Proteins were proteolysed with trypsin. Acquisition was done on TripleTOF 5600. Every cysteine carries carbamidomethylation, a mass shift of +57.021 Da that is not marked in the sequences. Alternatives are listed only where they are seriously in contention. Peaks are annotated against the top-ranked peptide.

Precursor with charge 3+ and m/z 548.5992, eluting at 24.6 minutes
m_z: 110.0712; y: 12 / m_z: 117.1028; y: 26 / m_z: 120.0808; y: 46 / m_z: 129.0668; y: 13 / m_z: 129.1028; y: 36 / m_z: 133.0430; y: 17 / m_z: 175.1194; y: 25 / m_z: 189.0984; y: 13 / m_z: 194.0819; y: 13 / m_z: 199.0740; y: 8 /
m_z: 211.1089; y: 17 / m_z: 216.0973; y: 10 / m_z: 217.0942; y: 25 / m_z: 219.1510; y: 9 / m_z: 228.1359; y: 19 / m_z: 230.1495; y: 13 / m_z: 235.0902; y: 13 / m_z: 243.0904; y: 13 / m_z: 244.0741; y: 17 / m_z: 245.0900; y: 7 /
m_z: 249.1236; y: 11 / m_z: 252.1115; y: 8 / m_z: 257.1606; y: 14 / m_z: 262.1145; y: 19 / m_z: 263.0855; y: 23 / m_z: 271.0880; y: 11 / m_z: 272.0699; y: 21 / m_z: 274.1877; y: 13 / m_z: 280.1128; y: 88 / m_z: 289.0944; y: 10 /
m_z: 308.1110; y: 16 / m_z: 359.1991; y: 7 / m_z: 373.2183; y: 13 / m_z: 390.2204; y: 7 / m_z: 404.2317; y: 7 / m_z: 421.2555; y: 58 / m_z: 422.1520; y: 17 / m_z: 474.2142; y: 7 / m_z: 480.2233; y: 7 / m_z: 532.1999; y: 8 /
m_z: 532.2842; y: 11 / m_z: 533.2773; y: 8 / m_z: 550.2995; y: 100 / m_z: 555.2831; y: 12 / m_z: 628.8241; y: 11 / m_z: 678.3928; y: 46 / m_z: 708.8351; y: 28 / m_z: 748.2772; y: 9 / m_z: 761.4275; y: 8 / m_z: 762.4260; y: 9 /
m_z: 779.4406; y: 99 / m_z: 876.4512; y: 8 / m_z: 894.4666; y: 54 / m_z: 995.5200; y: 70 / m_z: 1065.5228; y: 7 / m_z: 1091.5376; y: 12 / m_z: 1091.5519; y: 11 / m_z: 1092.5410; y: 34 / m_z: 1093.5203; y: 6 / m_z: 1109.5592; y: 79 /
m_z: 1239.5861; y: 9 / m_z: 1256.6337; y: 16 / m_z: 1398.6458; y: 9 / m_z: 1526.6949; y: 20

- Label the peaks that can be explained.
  {"175.12": "y1 +R", "274.19": "y2 +V", "421.26": "y3 +F", "550.30": "y4 +E", "678.39": "y5 +K", "779.44": "y6 +T", "390.22": "y6^2+", "894.47": "y7 +D", "995.52": "y8 +T", "1109.56": "y9 +N", "555.28": "y9^2+", "1256.63": "y10 +F", "628.82": "y10^2+", "708.84": "y11^2+ +C", "228.14": "b2 +VQ", "257.16": "y2-NH3", "404.23": "y3-NH3", "532.28": "y4-H2O", "533.28": "y4-NH3", "761.43": "y6-H2O", "762.43": "y6-NH3", "876.45": "y7-H2O", "1091.55": "y9-H2O", "1092.54": "y9-NH3", "1239.59": "y10-NH3", "1398.65": "y11-H2O", "1526.69": "y12-H2O", "211.11": "b2-NH3", "216.10": "internal NT", "230.15": "internal TK", "289.09": "internal QC", "422.15": "internal CFN", "120.08": "imm(F)", "133.04": "imm(C(cam))"}

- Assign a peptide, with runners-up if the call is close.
  VQCFNTDTKEFVR
Assignment confidence: 99%

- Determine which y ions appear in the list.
  y1, y2, y3, y4, y5, y6, y7, y8, y9, y10 and y11.

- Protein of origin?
  Peptidylglycine alpha-amidating monooxygenase (PAM, G1SFR5), residues 710 to 722.

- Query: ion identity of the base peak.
  The peak at m/z 550.2995 is y4: the last 4 residues (EFVR), charge 1+.